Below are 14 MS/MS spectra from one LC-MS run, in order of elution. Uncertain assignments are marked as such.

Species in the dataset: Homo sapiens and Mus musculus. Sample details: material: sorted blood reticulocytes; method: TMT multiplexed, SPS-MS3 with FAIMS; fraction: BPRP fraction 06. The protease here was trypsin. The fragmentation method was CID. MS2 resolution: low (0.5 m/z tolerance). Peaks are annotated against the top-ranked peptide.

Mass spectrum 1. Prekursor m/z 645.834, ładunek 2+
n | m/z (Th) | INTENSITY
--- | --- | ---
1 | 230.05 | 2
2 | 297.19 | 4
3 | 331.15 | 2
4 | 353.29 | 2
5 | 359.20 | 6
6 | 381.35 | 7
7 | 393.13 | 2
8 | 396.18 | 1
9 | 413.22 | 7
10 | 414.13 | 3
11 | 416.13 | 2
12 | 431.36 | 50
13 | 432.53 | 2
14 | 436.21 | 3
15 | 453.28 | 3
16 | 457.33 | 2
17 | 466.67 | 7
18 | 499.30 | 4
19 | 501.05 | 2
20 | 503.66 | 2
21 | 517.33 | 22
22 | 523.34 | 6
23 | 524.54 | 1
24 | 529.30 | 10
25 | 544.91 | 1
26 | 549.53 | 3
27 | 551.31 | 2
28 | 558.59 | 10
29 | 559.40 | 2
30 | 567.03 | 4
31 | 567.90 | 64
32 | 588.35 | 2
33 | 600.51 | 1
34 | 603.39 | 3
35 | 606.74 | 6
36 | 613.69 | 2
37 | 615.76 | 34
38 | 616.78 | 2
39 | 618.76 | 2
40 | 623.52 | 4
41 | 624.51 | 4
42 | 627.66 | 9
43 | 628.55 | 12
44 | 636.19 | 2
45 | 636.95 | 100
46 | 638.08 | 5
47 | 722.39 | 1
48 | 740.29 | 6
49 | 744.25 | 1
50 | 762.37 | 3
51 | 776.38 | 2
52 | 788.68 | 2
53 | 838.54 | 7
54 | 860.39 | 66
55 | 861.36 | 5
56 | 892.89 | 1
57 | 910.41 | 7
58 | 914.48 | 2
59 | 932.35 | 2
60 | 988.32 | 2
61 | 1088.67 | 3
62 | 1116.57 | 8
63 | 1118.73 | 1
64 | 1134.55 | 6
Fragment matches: a1 at 331.15 | b1 at 359.20 | y3-H2O at 413.22 | y3 at 431.36 | y3 13C at 432.53 | y8^2 at 466.67 | b3 at 529.30 | prec-H2O^2 at 636.95 | y6 at 762.37 | b6 at 860.39 | b6 13C at 861.36 | y8-H2O at 914.48 | y8 at 932.35 | b8 at 1116.57
Likeliest peptide: (tmt)-EGIPPDQQR with a sodium ion in place of a proton (+21.982 Da); the site is not settled (good, 90%)

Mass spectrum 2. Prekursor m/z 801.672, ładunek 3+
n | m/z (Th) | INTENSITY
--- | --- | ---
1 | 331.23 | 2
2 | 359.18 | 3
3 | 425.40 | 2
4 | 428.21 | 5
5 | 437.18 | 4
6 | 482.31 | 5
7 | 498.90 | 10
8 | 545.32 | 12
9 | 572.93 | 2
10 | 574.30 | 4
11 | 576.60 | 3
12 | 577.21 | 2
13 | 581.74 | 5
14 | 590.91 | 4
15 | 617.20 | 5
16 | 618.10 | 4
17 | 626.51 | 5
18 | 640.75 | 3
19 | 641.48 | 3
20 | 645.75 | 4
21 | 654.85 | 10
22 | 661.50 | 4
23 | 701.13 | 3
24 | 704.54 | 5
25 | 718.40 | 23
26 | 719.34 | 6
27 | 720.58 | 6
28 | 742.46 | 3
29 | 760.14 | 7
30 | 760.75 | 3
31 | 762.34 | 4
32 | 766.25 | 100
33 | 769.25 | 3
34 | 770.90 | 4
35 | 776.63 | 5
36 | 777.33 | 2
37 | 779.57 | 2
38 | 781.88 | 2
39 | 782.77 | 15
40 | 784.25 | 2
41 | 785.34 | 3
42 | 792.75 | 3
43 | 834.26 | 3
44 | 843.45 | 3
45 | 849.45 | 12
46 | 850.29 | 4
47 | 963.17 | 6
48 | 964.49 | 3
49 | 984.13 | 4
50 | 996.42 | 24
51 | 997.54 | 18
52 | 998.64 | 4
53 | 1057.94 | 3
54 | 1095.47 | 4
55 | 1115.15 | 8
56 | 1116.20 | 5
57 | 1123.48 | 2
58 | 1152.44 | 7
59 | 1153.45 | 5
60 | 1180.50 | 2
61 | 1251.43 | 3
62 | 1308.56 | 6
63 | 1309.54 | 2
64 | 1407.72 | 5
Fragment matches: b1 at 359.18 | y3 at 437.18 | y8^2 at 498.90 | y4 at 574.30 | y12^2 at 640.75 | b10^2 at 654.85 | y6 at 718.40 | y14^2 at 785.34 | y7 at 849.45 | y7 13C at 850.29 | b16^2 at 984.13 | y8 at 996.42 | y8 13C at 997.54 | b18^2 at 1115.15 | b7 at 1123.48 | b8 at 1180.50 | b9 at 1251.43 | b10 at 1308.56 | b10 13C at 1309.54 | b11 at 1407.72
Likeliest peptide: (tmt)-EC(cam)P(ox)SDEC(cam)GAGVFMGSHFDR (fair, 70%)

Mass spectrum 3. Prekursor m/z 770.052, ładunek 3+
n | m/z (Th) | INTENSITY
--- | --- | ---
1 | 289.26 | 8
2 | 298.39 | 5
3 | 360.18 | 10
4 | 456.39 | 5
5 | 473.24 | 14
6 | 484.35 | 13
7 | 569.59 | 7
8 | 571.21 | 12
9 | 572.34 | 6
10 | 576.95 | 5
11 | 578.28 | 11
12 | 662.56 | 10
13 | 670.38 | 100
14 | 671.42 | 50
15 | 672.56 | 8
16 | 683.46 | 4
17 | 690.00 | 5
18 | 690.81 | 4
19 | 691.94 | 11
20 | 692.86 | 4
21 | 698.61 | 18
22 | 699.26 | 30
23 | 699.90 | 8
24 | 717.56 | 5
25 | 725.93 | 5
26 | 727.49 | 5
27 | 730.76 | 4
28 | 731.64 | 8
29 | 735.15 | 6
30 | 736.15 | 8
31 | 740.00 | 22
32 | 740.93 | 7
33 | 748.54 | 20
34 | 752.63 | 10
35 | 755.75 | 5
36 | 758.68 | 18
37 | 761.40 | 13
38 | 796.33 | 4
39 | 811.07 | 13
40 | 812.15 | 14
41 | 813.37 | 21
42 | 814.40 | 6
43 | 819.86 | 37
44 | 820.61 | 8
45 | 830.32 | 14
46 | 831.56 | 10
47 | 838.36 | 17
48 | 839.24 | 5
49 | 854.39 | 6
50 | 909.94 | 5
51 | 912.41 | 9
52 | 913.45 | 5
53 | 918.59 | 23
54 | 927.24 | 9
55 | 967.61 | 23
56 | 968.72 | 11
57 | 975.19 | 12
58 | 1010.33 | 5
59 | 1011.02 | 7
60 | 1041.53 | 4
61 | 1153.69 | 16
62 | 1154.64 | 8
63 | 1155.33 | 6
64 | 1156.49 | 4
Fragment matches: y2 at 289.26 | y3 at 360.18 | y4 at 473.24 | b3 at 571.21 | y10^2 at 578.28 | b4 at 670.38 | b11-H2O^2 at 690.00 | y6 at 699.26 | y13^2 at 736.15 | b12^2 at 748.54 | y15-H2O^2 at 811.07 | y7 at 813.37 | y7 13C at 814.40 | y15^2 at 819.86 | b6 at 838.36 | b6 13C at 839.24 | y8 at 912.41 | y8 13C at 913.45 | b15^2 at 918.59 | b7 at 967.61 | b7 13C at 968.72 | b16^2 at 975.19 | y9 at 1041.53 | b9 at 1153.69 | b9 13C at 1154.64 | y10 at 1155.33 | y10 13C at 1156.49
Likeliest peptide: (tmt)-INNVPAEGENEVNN(-nh3)ELANR (tentative, 50%); or (tmt)-INNVPAEGENEVN(-nh3)NELANR (speculative, 15%)
Same sequence; the site is what is uncertain.

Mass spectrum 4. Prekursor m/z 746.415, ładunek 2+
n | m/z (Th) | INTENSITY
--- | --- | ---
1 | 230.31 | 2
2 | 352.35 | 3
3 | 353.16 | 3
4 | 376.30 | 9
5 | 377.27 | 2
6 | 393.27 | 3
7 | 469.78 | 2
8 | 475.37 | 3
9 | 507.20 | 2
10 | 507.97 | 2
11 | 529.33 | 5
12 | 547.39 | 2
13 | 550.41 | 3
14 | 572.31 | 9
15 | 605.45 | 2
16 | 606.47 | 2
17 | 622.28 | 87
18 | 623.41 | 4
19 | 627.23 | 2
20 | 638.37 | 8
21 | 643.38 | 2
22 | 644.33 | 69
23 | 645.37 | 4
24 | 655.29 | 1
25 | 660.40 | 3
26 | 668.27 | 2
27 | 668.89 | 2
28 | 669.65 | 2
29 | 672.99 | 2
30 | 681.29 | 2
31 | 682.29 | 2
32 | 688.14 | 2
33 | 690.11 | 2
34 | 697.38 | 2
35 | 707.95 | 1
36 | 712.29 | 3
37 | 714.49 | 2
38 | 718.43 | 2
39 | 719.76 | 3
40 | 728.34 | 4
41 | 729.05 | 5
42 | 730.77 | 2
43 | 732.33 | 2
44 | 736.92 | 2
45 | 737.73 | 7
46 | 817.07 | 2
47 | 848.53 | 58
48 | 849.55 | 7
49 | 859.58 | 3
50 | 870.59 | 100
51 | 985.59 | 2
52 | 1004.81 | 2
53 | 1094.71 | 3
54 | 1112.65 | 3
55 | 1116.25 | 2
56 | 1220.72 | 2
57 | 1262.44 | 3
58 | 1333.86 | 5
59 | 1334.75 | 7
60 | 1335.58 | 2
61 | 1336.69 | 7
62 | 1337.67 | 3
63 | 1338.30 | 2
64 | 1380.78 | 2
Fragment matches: y1 at 376.30 | y1 13C at 377.27 | b1 at 393.27 | y2 at 475.37 | y7^2 at 550.41 | b3-NH3 at 627.23 | y3 at 638.37 | b3 at 644.33 | b3 13C at 645.37 | y5 at 848.53 | y5 13C at 849.55
Likeliest peptide: (tmt)-YNDPIYVK(tmt) plus a sodium ion in place of a proton (+21.982 Da), site not determined (good, 90%)

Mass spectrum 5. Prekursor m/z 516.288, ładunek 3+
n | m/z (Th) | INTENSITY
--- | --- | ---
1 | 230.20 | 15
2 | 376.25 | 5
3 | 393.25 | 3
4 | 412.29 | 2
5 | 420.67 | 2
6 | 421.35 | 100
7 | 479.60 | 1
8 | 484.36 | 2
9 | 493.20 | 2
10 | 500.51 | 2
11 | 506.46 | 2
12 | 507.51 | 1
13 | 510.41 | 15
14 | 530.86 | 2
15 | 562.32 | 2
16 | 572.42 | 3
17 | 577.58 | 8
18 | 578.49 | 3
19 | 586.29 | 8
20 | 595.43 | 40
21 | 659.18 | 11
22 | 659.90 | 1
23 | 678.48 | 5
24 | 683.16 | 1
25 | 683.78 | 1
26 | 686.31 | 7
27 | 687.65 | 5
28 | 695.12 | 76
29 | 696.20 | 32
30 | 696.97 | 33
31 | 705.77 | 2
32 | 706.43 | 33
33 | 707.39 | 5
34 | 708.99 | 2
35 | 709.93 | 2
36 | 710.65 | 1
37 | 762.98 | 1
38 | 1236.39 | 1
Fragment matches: y1 at 376.25 | b1 at 393.25 | y6^2 at 421.35 | b2 at 506.46 | b9^2 at 586.29 | a4 at 678.48 | b4 at 706.43 | b4 13C at 707.39
Likeliest peptide: (tmt)-YLAEVASGEK(tmt) + a sodium ion in place of a proton (+21.982 Da) (site open) (good, 90%)

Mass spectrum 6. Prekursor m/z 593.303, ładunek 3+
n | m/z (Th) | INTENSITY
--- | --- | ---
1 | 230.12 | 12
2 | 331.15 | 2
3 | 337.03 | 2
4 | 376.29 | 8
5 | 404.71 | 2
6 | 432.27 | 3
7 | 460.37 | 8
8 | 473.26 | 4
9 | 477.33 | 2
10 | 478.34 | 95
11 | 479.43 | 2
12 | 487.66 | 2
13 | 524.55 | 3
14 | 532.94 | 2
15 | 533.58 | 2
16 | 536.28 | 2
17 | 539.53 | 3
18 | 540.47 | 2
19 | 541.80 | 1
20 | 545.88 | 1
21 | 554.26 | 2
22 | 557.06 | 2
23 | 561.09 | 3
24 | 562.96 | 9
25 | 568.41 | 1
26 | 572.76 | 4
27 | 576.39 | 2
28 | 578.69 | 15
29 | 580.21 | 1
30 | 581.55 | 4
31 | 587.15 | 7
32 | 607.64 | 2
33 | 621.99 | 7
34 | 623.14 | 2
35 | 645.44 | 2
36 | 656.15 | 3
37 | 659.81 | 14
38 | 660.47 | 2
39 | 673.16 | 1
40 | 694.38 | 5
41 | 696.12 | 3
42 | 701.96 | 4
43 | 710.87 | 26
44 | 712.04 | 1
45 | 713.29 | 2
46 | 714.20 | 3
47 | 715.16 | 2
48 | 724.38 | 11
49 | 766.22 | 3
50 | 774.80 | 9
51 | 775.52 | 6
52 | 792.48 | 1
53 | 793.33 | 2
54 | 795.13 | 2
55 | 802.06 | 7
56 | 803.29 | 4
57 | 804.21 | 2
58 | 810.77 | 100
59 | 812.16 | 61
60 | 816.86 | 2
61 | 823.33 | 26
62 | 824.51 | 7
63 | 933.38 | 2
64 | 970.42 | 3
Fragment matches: -
Likeliest peptide: not identified

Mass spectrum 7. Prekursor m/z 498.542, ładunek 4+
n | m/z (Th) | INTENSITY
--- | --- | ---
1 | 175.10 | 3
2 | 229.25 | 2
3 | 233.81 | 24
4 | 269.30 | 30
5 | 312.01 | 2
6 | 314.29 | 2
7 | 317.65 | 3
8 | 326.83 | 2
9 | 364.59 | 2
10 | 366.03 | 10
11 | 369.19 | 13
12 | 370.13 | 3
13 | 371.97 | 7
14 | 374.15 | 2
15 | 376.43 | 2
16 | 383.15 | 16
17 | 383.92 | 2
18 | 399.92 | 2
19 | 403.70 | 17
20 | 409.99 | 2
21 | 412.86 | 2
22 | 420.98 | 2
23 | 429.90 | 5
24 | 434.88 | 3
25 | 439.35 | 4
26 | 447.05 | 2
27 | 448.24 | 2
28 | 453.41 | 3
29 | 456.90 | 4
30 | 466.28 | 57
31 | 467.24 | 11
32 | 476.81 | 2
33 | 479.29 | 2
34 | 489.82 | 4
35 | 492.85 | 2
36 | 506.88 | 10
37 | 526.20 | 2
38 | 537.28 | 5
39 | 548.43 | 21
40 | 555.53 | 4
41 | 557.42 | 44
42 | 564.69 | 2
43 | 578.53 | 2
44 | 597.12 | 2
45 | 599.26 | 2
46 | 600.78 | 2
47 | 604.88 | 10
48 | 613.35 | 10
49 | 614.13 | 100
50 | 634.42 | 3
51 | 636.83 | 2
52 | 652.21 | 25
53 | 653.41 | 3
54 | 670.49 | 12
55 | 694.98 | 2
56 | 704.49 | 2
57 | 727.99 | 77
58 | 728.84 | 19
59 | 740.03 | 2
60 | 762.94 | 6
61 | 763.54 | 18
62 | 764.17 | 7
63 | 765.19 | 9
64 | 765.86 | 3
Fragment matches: y1 at 175.10 | y4^2 at 233.81 | y5^2 at 269.30 | y6^2 at 326.83 | y3 at 369.19 | y3 13C at 370.13 | y7^2 at 383.15 | y4 at 466.28 | y4 13C at 467.24 | b4^2 at 506.88 | y5 at 537.28 | b5^2 at 557.42 | b6-H2O^2 at 604.88 | b6^2 at 614.13 | y6 at 652.21 | y6 13C at 653.41 | b7^2 at 670.49 | b8^2 at 727.99 | b9^2 at 763.54
Likeliest peptide: (tmt)-K(tmt)YYVTIIDAPGHR (firm, 99%)

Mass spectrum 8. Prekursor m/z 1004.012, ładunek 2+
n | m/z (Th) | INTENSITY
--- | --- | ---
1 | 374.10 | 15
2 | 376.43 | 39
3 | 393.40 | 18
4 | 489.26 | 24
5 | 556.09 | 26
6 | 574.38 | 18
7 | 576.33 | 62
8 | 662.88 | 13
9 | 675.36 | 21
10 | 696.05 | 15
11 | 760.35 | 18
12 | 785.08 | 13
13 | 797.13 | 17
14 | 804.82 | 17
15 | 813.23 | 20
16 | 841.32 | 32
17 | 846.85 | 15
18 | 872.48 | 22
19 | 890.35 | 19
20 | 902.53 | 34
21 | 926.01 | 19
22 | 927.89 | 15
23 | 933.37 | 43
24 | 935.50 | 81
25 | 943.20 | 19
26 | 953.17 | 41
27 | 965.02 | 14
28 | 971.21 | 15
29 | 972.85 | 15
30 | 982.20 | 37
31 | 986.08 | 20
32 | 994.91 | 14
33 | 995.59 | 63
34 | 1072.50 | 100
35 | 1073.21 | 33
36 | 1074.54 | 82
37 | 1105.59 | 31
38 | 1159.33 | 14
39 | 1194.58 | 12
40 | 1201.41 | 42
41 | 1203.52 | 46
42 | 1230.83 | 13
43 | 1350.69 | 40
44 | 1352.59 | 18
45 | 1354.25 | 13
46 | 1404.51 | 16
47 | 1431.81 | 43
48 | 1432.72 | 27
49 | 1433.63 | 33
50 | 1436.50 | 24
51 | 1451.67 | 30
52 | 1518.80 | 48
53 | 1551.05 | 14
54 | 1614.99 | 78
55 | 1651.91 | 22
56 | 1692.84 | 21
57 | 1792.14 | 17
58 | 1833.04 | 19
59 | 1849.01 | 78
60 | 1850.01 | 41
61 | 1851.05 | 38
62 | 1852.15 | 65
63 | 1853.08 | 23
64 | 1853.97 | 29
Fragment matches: y1 at 376.43 | b1 at 393.40 | y2 at 489.26 | b2 at 556.09 | y3 at 576.33 | y4 at 675.36 | b6 at 902.53 | y6 at 933.37 | prec-H2O^2 at 994.91 | b8 at 1074.54 | y8 at 1105.59 | y11 at 1350.69 | b11 at 1431.81 | b11 13C at 1432.72 | y12 at 1451.67 | b12 at 1518.80 | y13 at 1614.99
Likeliest peptide: (tmt)-YYTSASGDE(-h2o)M(ox)VSLK(tmt) (tentative, 60%); or (tmt)-YYTSASGDEM(ox)VS(-h2o)LK(tmt) (speculative, 10%)
Same sequence; the site is what is uncertain.

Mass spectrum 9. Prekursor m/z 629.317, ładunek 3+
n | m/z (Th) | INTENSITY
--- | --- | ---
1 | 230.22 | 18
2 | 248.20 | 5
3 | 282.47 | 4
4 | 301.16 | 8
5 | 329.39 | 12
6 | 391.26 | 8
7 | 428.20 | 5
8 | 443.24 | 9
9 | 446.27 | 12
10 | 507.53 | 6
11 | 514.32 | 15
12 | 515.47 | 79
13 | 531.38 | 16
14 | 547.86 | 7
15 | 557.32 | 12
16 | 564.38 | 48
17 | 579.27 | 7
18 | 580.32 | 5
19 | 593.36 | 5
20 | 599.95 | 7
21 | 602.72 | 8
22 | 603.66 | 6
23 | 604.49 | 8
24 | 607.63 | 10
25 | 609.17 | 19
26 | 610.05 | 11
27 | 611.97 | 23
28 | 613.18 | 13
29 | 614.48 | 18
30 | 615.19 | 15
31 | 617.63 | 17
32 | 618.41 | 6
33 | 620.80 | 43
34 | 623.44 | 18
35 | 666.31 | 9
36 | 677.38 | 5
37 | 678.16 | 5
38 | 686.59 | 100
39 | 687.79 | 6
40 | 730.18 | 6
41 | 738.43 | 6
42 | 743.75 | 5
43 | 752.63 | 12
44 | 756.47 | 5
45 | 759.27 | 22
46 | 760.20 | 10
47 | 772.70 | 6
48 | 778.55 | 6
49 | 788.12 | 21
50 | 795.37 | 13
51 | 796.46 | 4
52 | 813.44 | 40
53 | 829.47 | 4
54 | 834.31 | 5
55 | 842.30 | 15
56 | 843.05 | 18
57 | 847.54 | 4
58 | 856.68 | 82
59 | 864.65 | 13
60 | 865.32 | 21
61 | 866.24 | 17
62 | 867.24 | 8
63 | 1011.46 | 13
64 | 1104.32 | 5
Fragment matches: -
Likeliest peptide: no reliable match

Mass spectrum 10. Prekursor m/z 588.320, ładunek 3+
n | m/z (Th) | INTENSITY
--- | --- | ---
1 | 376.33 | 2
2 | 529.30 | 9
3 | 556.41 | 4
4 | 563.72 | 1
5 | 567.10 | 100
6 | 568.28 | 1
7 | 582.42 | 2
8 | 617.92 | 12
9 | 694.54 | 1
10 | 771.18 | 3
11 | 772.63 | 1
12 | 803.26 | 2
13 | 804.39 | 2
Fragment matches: y1 at 376.33 | b3 at 529.30 | y7^2 at 567.10 | prec-H2O^3 at 582.42 | y8^2 at 617.92
Likeliest peptide: (tmt)-ALDTM(ox)NFDVIK(tmt) with a sodium ion in place of a proton (+21.982 Da); the site is not settled (tentative, 40%)

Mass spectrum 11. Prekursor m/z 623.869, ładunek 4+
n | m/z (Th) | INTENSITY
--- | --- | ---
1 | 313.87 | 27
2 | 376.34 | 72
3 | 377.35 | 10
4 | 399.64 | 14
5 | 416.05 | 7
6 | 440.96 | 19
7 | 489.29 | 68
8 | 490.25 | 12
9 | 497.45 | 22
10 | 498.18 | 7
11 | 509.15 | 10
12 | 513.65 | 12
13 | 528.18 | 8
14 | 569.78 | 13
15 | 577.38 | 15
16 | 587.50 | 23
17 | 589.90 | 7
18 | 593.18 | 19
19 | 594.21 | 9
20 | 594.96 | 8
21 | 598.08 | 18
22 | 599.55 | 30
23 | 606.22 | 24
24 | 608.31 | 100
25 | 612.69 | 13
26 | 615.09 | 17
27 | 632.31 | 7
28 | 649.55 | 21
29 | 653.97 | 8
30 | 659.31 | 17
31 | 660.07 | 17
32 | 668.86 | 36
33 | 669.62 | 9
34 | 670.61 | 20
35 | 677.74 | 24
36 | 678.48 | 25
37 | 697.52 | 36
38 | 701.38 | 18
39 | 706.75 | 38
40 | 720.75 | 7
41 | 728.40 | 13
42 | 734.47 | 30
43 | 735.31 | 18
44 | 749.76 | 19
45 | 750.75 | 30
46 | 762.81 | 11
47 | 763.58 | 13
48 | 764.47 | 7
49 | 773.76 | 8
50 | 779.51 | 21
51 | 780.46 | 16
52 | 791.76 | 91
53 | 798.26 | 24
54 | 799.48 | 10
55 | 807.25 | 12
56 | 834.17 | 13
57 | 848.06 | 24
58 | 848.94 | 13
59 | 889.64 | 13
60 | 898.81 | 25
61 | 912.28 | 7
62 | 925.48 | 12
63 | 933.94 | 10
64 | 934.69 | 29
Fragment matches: y3^2 at 313.87 | y1 at 376.34 | y1 13C at 377.35 | b6^2 at 440.96 | y2 at 489.29 | y2 13C at 490.25 | b7^2 at 497.45 | b8^2 at 577.38 | y3-H2O at 608.31 | b10^2 at 649.55 | b18^3 or b11-H2O^2 at 668.86 | y12^2 at 670.61 | y4 at 697.52 | b19^3 at 706.75 | b12^2 at 734.47 | y13^2 at 750.75 | b14^2 at 791.76 | y14^2 at 807.25 | b16^2 at 898.81 | b17^2 at 933.94
Likeliest peptide: (tmt)-RPQVAVIC(cam)GSGLGGLTAHLK(tmt) (firm, 99%)

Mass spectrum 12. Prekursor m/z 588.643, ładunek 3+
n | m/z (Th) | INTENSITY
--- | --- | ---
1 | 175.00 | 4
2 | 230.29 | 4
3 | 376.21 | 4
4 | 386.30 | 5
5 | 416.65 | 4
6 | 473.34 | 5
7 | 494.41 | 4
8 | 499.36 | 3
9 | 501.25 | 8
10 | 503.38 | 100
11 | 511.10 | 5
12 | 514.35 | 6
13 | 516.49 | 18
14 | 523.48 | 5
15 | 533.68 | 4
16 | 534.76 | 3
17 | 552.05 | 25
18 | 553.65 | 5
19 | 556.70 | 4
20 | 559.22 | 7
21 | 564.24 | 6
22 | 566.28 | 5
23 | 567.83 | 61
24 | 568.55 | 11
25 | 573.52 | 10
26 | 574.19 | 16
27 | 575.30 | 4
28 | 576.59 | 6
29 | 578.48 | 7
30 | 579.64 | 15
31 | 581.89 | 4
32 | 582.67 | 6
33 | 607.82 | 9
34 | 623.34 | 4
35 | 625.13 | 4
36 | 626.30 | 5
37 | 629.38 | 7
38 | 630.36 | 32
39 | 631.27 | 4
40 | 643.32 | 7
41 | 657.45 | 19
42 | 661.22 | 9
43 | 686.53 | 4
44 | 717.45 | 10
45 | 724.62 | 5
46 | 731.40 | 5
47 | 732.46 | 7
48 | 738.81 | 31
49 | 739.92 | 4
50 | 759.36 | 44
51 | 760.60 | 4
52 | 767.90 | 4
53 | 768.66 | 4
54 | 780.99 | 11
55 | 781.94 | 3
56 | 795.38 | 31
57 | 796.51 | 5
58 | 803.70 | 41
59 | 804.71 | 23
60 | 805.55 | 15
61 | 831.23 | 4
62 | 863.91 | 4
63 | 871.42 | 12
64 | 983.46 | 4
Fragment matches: y1 at 175.00 | a3 at 473.34 | b3 at 501.25 | y10^2 at 567.83 | b10^2 at 607.82 | b4 at 630.36 | b4 13C at 631.27 | b11^2 at 657.45 | y13^2 at 717.45 | b12^2 at 738.81 | b13^2 at 795.38 | y9 at 983.46
Likeliest peptide: (tmt)-TGIEEASGAFVYLR with a sodium ion in place of a proton (+21.982 Da) (unlocalised) (tentative, 40%)

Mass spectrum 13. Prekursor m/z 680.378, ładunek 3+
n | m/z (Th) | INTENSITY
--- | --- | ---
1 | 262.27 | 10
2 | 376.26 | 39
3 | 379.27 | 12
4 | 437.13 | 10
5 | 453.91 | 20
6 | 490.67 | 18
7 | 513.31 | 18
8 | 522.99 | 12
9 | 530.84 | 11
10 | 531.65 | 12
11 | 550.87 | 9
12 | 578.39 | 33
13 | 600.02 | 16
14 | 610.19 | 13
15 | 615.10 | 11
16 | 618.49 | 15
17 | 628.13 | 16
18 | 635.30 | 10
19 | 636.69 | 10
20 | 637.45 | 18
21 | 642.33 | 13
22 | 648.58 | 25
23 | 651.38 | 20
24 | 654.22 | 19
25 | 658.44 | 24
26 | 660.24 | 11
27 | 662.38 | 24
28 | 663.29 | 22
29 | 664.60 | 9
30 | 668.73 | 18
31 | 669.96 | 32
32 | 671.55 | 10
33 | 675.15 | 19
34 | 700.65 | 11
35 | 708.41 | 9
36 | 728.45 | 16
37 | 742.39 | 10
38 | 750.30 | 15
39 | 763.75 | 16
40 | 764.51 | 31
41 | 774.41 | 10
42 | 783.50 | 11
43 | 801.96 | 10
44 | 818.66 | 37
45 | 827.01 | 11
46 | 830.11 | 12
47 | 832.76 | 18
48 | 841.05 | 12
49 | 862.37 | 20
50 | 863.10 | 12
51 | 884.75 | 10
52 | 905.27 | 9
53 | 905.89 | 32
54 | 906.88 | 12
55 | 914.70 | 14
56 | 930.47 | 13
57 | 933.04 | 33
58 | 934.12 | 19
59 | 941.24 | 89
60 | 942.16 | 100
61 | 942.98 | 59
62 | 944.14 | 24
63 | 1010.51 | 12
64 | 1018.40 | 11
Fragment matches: y1 at 376.26 | y2 at 513.31 | b8^2 at 578.39 | y7^2 at 600.02 | y3 at 642.33 | b5 at 728.45 | b12^2 at 832.76
Likeliest peptide: (tmt)-SALVQIYELEEHK(tmt) plus a sodium ion in place of a proton (+21.982 Da), site not determined (tentative, 40%)

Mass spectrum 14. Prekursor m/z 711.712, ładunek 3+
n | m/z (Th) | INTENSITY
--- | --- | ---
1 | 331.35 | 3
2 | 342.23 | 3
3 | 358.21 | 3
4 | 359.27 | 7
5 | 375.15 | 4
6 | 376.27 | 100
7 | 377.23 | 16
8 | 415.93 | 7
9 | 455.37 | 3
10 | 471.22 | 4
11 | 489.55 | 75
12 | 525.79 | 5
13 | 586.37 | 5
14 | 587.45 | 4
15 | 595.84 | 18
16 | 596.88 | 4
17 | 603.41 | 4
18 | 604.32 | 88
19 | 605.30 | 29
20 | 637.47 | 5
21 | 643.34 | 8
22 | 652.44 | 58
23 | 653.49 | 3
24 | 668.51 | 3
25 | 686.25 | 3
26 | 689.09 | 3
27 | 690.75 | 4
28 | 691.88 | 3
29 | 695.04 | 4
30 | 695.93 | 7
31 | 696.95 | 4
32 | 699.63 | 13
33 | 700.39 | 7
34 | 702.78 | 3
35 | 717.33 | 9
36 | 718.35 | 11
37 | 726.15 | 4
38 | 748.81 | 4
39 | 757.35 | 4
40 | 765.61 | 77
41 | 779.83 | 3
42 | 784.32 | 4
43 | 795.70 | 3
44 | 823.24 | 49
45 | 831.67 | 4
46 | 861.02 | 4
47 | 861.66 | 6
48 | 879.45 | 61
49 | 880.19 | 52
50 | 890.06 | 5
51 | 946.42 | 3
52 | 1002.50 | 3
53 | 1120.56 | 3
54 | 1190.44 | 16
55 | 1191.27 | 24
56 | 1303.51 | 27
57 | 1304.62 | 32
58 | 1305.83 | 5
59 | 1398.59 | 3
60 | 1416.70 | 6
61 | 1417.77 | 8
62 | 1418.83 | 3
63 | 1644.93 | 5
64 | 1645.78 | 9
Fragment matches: y1 at 376.27 | y1 13C at 377.23 | y5^2 at 415.93 | b4 at 471.22 | y2 at 489.55 | y3-H2O at 586.37 | b11^2 at 595.84 | y3 at 604.32 | y3 13C at 605.30 | b12^2 at 652.44 | y4 at 717.33 | b14^2 at 765.61 | b15^2 at 823.24 | b16^2 at 879.45 | b11 at 1190.44 | b12 at 1303.51 | b13-H2O at 1398.59 | b13 at 1416.70 | y13-NH3 at 1645.78
Likeliest peptide: IEDLGDSMEEALILDIK(tmt) (firm, 99%)